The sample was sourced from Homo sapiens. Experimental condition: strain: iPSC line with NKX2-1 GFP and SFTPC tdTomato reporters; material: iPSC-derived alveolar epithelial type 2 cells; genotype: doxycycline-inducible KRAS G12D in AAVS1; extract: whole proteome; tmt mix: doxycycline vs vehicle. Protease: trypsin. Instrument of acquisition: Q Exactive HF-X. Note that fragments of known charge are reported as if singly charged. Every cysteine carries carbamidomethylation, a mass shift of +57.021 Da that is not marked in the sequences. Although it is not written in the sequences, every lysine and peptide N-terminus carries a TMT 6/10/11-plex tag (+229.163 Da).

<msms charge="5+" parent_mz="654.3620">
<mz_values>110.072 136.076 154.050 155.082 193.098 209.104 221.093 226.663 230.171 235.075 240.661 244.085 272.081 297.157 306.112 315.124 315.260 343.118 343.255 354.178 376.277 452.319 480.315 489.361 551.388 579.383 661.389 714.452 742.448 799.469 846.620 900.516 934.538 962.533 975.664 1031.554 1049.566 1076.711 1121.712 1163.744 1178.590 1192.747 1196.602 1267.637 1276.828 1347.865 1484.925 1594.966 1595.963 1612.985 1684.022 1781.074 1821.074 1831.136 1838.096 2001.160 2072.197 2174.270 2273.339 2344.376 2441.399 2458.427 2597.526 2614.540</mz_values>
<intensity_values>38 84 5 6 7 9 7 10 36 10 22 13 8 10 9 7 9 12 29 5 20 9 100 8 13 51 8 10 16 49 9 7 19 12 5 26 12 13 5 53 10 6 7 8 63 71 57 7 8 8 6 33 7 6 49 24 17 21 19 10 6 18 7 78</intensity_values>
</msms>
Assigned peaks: 110.072 [imm. H]; 136.076 [imm. Y]; 155.082 [GP internal]; 193.098 [YG-CO internal]; 209.104 [HA internal]; 221.093 [YG internal]; 230.171 [tag ion]; 235.075 [SM[Oxidation] internal]; 240.661 [b2++]; 297.157 [PAQ internal]; 306.112 [SM[Oxidation]A internal]; 315.260 [a1]; 343.255 [b1]; 354.178 [GPAQ internal]; 376.277 [y1]; 452.319 [a2]; 480.315 [b2]; 489.361 [y2]; 551.388 [a3]; 579.383 [b3]; 714.452 [a4]; 742.448 [b4]; 799.469 [b5]; 846.620 [y3]; 934.538 [a6]; 962.533 [b6]; 975.664 [y4]; 1031.554 [b7-H2O]; 1049.566 [b7]; 1076.711 [y5]; 1163.744 [y6]; 1178.590 [b8-H2O]; 1196.602 [b8]; 1267.637 [b9]; 1276.828 [y7]; 1347.865 [y8]; 1484.925 [y9]; 1594.966 [y10-H2O]; 1595.963 [y10-NH3]; 1612.985 [y10]; 1684.022 [y11]; 1781.074 [y12]; 1821.074 [y13-NH3]; 1838.096 [y13]; 2001.160 [y14]; 2072.197 [y15]
Top hit: IHVYGYSM[Oxidation]AYGPAQHAISTEKIK - 99%
Modified residues: oxidation on M8; Molecular formula: C141[13C]12H238N33[15N]3O40S; Calculated monoisotopic mass: 3266.7730 Da; Error: +0.2 ppm; Bond coverage: 22 of 22; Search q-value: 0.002; Species: Homo sapiens; Neutral mass: 3266.774 Da